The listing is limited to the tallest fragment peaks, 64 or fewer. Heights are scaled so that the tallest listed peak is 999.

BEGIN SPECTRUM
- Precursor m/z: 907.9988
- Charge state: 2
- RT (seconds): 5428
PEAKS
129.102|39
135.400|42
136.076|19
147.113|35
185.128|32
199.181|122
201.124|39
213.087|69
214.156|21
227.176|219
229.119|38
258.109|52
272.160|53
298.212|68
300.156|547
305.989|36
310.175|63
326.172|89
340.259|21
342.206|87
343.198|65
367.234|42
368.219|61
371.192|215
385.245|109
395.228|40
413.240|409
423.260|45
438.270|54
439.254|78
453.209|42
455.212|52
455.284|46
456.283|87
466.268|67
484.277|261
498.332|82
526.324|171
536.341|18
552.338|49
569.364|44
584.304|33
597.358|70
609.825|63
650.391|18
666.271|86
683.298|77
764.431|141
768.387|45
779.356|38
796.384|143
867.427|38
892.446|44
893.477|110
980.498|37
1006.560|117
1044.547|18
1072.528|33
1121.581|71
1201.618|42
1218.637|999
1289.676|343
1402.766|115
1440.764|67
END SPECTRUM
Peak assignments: 147.113 [y1]; 310.175 [y2]; 423.260 [y3]; 536.341 [y4]; 650.391 [y5]; 764.431 [y7]; 893.477 [y8]; 1006.560 [y9]; 1121.581 [y10]; 1218.637 [y11]; 609.825 [y11 2+]; 1289.676 [y12]; 1402.766 [y13]; 300.156 [b3]; 413.240 [b4]; 526.324 [b5]; 597.358 [b6]; 129.102 [y1-H2O]; 1201.618 [y11-NH3]; 395.228 [b4-H2O]; 272.160 [a3]; 385.245 [a4]; 498.332 [a5]; 569.364 [a6]; 185.128 [int(LA)]; 199.181 [int(IL-CO)]; 201.124 [int(DI-CO)]; 213.087 [int(PD)]; 227.176 [int(IL)]; 229.119 [int(DI)]; 298.212 [int(LLA)]; 326.172 [int(PDI)]; 340.259 [int(ILL)]; 455.212 [int(PDIE)]; 455.284 [int(DILL)]; 136.076 [immonium Y]
Proposed peptide: ADILLAPDIEGGNILYK
Confidence: high, 99%
PTMs: none | Share of listed intensity explained: 70% | Backbone bonds with an ion: 13 of 16 | Protein: Phosphate butyryltransferase (ptb, Q18CK4) | Position in protein: 237-253 | Taxon: Clostridioides difficile | Measured neutral mass: 1813.983 Da | Order not shown by the fragments: A1-I3

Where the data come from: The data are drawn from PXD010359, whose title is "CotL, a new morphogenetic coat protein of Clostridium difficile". This sample is of Clostridioides difficile 630 origin. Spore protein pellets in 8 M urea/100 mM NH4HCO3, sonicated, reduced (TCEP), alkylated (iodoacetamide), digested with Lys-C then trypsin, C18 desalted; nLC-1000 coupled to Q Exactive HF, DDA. Cleavage enzyme: trypsin. Fragmentation: HCD; instrument: Q Exactive HF.